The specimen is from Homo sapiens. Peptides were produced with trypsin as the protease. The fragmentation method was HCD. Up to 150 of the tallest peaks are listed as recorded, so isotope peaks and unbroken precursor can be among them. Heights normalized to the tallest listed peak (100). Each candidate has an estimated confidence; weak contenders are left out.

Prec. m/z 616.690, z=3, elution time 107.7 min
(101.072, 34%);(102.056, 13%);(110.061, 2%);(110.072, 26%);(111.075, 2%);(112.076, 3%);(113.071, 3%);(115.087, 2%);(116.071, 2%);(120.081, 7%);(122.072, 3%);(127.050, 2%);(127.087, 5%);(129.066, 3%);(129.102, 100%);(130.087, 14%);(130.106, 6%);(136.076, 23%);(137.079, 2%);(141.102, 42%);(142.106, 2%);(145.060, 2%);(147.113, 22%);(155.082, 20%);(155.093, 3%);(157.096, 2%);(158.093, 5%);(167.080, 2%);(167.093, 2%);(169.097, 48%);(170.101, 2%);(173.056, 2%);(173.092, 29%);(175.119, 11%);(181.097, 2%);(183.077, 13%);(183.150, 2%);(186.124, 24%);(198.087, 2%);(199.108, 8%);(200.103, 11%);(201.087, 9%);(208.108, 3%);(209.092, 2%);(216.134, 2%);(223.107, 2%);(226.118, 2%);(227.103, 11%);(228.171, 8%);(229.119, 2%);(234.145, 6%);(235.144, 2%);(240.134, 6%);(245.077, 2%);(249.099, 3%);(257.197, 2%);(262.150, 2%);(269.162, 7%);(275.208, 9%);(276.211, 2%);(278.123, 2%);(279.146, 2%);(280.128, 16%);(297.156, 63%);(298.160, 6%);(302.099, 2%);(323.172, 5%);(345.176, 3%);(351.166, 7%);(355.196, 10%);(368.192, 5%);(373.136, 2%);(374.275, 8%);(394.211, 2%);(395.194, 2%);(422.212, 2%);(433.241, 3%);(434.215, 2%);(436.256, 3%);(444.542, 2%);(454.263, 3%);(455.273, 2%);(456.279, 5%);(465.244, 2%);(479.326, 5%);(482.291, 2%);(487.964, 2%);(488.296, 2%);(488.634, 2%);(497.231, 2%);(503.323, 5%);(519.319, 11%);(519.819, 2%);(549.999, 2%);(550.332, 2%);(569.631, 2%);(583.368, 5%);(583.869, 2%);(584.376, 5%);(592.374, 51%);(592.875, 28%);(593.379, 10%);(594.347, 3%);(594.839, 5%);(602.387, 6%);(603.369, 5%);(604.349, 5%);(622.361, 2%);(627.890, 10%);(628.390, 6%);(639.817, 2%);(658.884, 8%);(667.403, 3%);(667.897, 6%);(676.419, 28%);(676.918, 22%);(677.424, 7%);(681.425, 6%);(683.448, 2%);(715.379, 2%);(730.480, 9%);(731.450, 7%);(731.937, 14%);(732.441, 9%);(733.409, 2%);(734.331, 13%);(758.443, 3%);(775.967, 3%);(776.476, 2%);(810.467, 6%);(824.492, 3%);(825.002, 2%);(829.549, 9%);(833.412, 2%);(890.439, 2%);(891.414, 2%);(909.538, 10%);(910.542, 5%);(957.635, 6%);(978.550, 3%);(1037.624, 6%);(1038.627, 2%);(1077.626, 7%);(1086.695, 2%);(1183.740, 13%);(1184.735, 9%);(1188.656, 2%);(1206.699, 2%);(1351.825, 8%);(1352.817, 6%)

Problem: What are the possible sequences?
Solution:
1. EAPAQPAPEKVKVEVKK (confidence 0.99)

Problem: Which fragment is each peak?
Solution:
101.07	immonium Q
102.06	a_1
129.10	y_1-18
130.09	y_1-17
130.11	y_1-18 13C
147.11	y_1
173.09	a_2
183.08	b_2-18
201.09	b_2
240.13	internal-APA
257.20	y_2-18
275.21	y_2
276.21	y_2 13C
280.13	b_3-18
297.16	internal-PAQ
298.16	internal-PAQ 13C
351.17	b_4-18
355.20	internal-PEK
368.19	internal-APAQ
374.28	y_3
394.21	internal-PAQP
395.19	internal-PAPE
454.26	internal-PEKV
456.28	internal-VKVE
465.24	internal-PAQPA
479.33	y_8^2
497.23	b_5
503.32	y_4
550.00	y_15^3
550.33	y_15^3 13C
583.37	y_10-18^2
583.87	y_10-18^2 13C
592.37	y_10^2
592.88	y_10^2 13C
593.38	y_10^2 13C2
602.39	y_5
627.89	y_11^2
628.39	y_11^2 13C
676.42	y_12^2
676.92	y_12^2 13C
677.42	y_12^2 13C2
681.43	internal-PEKVKV
730.48	y_6
731.94	y_13-17^2
732.44	y_13-17^2 13C
775.97	y_14^2
824.49	y_15^2
829.55	y_7
891.41	b_9
957.64	y_8
1086.70	y_9
1183.74	y_10
1184.74	y_10 13C
1351.83	y_12